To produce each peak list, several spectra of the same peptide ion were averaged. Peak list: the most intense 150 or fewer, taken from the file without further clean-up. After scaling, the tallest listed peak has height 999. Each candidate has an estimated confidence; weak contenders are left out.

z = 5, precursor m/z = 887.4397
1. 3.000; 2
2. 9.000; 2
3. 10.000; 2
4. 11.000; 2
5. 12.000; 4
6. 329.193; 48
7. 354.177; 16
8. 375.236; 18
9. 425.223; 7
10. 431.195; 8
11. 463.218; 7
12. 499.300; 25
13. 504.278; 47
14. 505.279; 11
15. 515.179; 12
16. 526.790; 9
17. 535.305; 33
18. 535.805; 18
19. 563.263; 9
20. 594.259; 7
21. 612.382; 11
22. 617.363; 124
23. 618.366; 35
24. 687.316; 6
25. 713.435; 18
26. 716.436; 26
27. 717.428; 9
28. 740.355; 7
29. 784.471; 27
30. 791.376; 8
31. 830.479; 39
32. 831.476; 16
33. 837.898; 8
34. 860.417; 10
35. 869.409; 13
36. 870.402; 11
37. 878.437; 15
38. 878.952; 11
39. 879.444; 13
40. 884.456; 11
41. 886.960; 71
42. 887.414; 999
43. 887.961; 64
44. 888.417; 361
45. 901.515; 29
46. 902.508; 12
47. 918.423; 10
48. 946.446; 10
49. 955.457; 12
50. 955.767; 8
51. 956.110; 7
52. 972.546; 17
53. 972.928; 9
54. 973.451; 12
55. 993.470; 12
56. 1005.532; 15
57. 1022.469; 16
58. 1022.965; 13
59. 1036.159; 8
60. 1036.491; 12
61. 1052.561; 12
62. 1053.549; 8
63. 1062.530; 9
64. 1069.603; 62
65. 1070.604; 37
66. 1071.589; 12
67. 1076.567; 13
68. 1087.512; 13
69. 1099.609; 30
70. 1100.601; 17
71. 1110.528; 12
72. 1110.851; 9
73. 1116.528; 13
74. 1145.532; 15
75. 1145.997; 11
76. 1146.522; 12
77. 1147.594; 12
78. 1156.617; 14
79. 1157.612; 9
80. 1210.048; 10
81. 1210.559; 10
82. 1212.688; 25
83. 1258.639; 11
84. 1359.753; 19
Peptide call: DALMQEYDDKWHQNGLVMDKWFILQATSPAANVLETVR
Conf.: fairly high, 90%
Other candidates: none
Mods: none
Theoretical neutral mass: 4432.1620 Da
Cleavages seen: 13 of 37
Protein match: Aminopeptidase N (pepN, P04825)
Taxon: Escherichia coli
Order not shown by the fragments: D1-M4, Q5-L16, M18-I23, L24-T27, T36-R38
Peaks accounted for: y5 617.363, y10 1069.603, y4 504.278, y7 830.479, y10 iso1 1070.604, y5 iso1 618.366, y10++ 535.305, y8 901.515, y6 716.436, y3 375.236, y10++ iso1 535.805, y9 972.546, int PAAN 354.177, y7 iso1 831.476, b17++ 1022.469, y11 1156.617, b17++ iso1 1022.965, y10-NH3 1052.561, b23+++ 955.457, y8 iso1 902.508, y4 iso1 505.279, y11 iso1 1157.612, y6 iso1 717.428, y10-NH3++ 526.790, b16++ 972.928, b4 431.195, y10-NH3 iso1 1053.549

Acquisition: The sample was sourced from Escherichia coli. Frag. method: HCD.